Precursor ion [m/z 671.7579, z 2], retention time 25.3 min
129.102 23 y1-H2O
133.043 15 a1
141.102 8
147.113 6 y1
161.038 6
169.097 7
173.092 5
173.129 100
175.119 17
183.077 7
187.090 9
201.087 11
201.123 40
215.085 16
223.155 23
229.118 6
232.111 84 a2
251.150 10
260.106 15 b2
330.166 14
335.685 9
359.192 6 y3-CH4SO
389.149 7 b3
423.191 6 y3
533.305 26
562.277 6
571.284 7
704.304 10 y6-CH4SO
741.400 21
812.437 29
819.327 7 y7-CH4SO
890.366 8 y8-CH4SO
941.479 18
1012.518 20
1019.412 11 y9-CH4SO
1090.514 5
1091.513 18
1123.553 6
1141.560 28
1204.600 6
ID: C[Carbamidomethyl]VEADC[Carbamidomethyl]GQM[Oxidation]EK
Probability correct: 90%
Precursor mass error: +1.0 ppm
Order not fixed by the main ion series: C1-V2, A4-Q8, M9-E10

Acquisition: The digesting enzyme was trypsin. The mass spectrometer was Q Exactive.